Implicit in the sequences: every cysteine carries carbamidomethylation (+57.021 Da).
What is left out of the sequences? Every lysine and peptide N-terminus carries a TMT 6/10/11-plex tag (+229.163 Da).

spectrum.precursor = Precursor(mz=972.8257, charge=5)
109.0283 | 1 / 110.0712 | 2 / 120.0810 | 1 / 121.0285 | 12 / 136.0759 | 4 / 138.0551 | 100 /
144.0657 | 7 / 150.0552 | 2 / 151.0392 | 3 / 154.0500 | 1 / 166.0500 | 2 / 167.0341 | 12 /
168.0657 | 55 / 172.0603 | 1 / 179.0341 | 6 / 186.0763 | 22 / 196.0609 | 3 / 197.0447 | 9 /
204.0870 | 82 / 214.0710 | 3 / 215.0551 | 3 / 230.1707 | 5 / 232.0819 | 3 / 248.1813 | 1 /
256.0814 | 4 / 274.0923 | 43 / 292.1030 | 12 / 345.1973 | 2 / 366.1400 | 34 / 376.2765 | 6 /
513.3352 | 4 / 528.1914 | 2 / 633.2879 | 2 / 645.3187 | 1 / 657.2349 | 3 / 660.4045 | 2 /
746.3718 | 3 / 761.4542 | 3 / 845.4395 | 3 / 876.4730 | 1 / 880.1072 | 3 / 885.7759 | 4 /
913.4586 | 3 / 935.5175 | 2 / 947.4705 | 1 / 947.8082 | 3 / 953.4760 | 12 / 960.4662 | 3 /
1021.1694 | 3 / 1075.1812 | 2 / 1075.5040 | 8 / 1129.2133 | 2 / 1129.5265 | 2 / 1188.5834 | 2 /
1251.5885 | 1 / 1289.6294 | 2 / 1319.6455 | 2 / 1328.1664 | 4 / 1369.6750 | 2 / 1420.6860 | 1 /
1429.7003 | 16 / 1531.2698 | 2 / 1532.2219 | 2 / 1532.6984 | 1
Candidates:
#1 DQCIVDDITYNVN[+2204.7724]DTFHK, 90%
Elemental formula: C194[13C]8H317N33[15N]2O99S | Monoisotopic mass: 4859.0777 Da | Error: +3.0 ppm | Matched intensity: 83% | Bonds covered: 13 of 17 | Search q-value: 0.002 | Residues the ladder does not order: Q2-C3, Y10-N13
Interpreted peaks:
  376.2765 y1
  513.3352 y2
  660.4045 y3
  761.4542 y4
  876.4730 y5
  345.1973 b1
  633.2879 b3
  746.3718 b4
  845.4395 b5
  960.4662 b6
  1075.5040 b7
  1188.5834 b8
  1289.6294 b9
  138.0551 HexNAc fragment
  144.0657 HexNAc fragment
  168.0657 HexNAc-2H2O
  186.0763 HexNAc-H2O
  204.0870 HexNAc
  274.0923 NeuAc-H2O
  292.1030 NeuAc
  366.1400 HexHexNAc
  528.1914 Hex2HexNAc
  657.2349 HexHexNAcNeuAc
  885.7759 Y0^3
  953.4760 Y1^3
  1021.1694 Y2^3
  1075.1812 Y3^3
  1328.1664 Y0^2
  1429.7003 Y1^2
  110.0712 immonium H
  120.0810 immonium F
  136.0759 immonium Y
  230.1707 cleaved tag

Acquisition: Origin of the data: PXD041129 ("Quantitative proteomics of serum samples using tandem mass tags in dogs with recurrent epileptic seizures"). The sample was prepared from Canis lupus. The sample: material: serum. Digest: trypsin. The instrument was Q Exactive.